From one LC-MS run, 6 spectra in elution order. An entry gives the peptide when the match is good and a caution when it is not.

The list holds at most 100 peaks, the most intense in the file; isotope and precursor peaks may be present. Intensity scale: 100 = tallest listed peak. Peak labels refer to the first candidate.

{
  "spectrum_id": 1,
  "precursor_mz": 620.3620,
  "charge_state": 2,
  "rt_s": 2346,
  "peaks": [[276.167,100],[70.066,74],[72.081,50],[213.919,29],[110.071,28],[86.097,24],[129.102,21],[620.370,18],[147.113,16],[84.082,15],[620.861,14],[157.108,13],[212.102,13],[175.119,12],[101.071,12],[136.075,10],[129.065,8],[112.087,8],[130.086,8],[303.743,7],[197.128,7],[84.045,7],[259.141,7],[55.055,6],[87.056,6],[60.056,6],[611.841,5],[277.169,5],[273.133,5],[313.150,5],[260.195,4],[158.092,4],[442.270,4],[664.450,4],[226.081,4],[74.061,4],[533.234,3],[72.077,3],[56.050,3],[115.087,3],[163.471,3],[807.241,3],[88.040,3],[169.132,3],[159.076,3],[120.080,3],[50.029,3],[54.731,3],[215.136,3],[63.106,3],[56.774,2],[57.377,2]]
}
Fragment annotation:
  70.066 P immonium
  72.081 V immonium
  74.061 T immonium
  84.045 Q-NH3 immonium
  86.097 L/I immonium
  88.040 D immonium
  101.071 Q immonium
  112.087 R-NH3 immonium
  157.108 y1-H2O
  158.092 y1-NH3
  169.132 int(PV-CO)
  175.119 y1
  197.128 int(PV)
  259.141 y2-NH3
  276.167 y2
  277.169 y2 M+1
  611.841 p-NH3++
  664.450 b6
Possible identities: {"RPVVIVGQDTR": "highly likely"}
Explained intensity: 56%

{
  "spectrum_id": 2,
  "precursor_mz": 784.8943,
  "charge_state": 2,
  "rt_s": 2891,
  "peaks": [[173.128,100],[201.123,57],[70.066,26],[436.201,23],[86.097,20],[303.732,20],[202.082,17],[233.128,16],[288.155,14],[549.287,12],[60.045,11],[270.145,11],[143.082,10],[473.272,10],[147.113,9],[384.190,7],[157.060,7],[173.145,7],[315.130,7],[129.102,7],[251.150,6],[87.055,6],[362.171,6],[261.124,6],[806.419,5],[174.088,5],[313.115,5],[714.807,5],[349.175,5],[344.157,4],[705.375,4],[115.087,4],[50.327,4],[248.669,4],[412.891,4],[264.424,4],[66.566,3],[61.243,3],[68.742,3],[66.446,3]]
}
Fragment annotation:
  60.045 a1
  70.066 P immonium
  86.097 L/I immonium
  87.055 N immonium
  129.102 y1-H2O
  147.113 y1
  173.128 a2
  174.088 int(SN-CO)
  201.123 b2
  202.082 int(SN)
  233.128 int(PY-CO)
  261.124 int(PY)
  270.145 b3-H2O
  288.155 b3
  344.157 int(PYT-H2O)
  349.175 y3
  362.171 int(PYT)
  384.190 b4-H2O
  436.201 y4
  549.287 y5
  705.375 y7
  806.419 y8
Possible identities: {"SISNPYTTGVISSDK": "almost certain"}
Explained intensity: 77%

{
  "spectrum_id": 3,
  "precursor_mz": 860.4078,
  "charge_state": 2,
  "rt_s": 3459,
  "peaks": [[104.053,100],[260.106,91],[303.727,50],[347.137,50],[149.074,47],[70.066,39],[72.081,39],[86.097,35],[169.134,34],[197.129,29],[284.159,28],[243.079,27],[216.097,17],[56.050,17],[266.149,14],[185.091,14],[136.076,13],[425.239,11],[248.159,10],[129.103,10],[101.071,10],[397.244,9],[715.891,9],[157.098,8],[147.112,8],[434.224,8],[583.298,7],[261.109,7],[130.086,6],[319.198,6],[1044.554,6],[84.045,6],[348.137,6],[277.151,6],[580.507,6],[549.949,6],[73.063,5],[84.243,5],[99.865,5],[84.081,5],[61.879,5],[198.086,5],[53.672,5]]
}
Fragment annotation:
  70.066 P immonium
  72.081 V immonium
  84.045 E-H2O immonium
  84.081 K-NH3 immonium
  86.097 L/I immonium
  101.071 Q immonium
  104.053 M immonium
  129.103 y1-H2O
  130.086 y1-NH3
  147.112 y1
  157.098 int(SP-CO)
  169.134 int(PV-CO)
  185.091 int(SP)
  197.129 int(PV)
  198.086 int(QS-H2O)
  216.097 int(QS)
  243.079 b2-NH3
  248.159 y2
  260.106 b2
  261.109 b2 M+1
  266.149 int(SPV-H2O)
  284.159 int(SPV)
  319.198 y3
  347.137 b3
  348.137 b3 M+1
  397.244 int(SPVL)
  425.239 int(PVLD)
  434.224 y4
Possible identities: {"MQSPVLDALSDEDATK": "highly likely"}
Explained intensity: 77%

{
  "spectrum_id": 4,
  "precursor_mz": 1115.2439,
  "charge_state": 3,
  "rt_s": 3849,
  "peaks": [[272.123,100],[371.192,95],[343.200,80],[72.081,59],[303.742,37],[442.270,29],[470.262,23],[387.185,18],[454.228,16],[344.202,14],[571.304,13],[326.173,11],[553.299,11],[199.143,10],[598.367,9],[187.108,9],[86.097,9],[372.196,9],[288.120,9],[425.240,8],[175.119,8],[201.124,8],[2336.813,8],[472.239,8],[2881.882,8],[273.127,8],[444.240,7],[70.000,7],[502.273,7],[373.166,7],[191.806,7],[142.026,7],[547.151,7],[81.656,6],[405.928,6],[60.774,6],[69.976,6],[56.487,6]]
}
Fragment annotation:
  72.081 V immonium
  86.097 L/I immonium
  175.119 y1
  199.143 int(VV)
  201.124 int(VT)
  272.123 b3
  273.127 b3 M+1
  288.120 int(TGE)
  371.192 b4
  372.196 b4 M+1
  387.185 int(VTGE)
  470.262 b5
  553.299 b6-H2O
  571.304 b6
  598.367 y6
Possible identities: {"VGDVVTGEVLAIDNDNQAVIGLHTGEEGVVPAR": "about even"}

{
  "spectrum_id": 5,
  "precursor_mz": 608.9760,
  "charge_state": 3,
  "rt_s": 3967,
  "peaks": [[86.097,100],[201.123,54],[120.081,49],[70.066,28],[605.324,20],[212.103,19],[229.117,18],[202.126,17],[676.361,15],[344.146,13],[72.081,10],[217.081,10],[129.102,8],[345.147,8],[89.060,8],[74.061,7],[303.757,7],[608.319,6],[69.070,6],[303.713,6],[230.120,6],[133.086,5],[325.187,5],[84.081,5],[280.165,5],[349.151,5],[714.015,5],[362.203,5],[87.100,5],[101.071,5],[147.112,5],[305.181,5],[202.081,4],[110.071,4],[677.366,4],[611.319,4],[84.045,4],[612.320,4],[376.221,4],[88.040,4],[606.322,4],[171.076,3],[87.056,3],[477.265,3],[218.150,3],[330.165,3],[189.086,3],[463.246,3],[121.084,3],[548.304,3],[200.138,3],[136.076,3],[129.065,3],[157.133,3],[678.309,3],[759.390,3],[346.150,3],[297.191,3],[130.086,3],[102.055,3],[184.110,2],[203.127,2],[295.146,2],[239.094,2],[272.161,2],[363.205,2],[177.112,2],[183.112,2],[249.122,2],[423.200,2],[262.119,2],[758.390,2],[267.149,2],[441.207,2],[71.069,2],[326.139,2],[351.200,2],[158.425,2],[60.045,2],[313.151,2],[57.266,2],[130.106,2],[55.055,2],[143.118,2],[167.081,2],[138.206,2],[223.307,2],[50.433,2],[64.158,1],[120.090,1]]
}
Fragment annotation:
  60.045 S immonium
  70.066 P immonium
  71.069 P immonium M+1
  74.061 y1++
  84.081 K-NH3 immonium
  86.097 L/I immonium
  87.056 N immonium
  87.100 L/I immonium M+1
  88.040 D immonium
  101.071 int(AG-CO)
  120.081 F immonium
  121.084 F immonium M+1
  129.065 int(AG)
  129.102 y1-H2O
  130.086 y1-NH3
  130.106 y1-H2O M+1
  147.112 y1
  184.110 int(PN-CO)
  189.086 a2
  200.138 y2-H2O
  201.123 y2-NH3
  202.081 int(SN)
  202.126 y2-NH3 M+1
  203.127 y2-NH3 M+2
  212.103 int(PN)
  217.081 b2
  218.150 y2
  229.117 int(DI)
  230.120 int(DI) M+1
  262.119 int(NF)
  267.149 int(FF-CO)
  295.146 int(FF)
  305.181 y3
  325.187 int(PNI)
  330.165 b3
  349.151 int(SNF)
  376.221 y4
  477.265 y5
  548.304 y6
  605.324 y7
  606.322 y7 M+1
  676.361 y8
  677.366 y8 M+1
  678.309 b6
Possible identities: {"TDISNFFPNIAGATASAK": "almost certain"}
Explained intensity: 74%

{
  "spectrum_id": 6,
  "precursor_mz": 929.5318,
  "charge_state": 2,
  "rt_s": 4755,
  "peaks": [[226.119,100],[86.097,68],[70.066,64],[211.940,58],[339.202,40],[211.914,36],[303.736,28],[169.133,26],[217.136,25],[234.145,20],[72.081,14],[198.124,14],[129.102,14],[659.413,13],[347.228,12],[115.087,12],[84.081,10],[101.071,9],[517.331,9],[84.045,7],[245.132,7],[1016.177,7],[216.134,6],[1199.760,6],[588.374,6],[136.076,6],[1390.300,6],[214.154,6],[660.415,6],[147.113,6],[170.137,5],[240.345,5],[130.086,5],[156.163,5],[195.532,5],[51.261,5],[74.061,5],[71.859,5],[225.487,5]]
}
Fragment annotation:
  70.066 P immonium
  84.045 Q-NH3 immonium
  84.081 K-NH3 immonium
  86.097 L/I immonium
  101.071 Q immonium
  129.102 y1-H2O
  130.086 y1-NH3
  147.113 y1
  216.134 y2-H2O
  217.136 a2
  234.145 y2
  245.132 b2
  339.202 int(PQL)
  347.228 y3
  517.331 y5
  588.374 y6
  659.413 y7
  660.415 y7 M+1
Possible identities: {"IMPQLFDQIIAAGLISK": "highly likely"}
Explained intensity: 48%

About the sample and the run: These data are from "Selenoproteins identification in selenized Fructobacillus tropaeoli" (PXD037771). The specimen is from Fructobacillus tropaeoli. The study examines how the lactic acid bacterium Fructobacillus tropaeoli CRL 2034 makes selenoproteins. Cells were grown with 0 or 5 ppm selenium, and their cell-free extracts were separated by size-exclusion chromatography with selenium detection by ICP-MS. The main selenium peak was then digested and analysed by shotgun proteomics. Recorded for this sample: strain: CRL 2034; material: cell-free extract; medium: MRSf; time: 24 h growth; extract: size-exclusion chromatography selenium peak fraction, trypsin digest. Digestion was done with trypsin. Acquisition details: instrument Q Exactive HF, fragmentation HCD.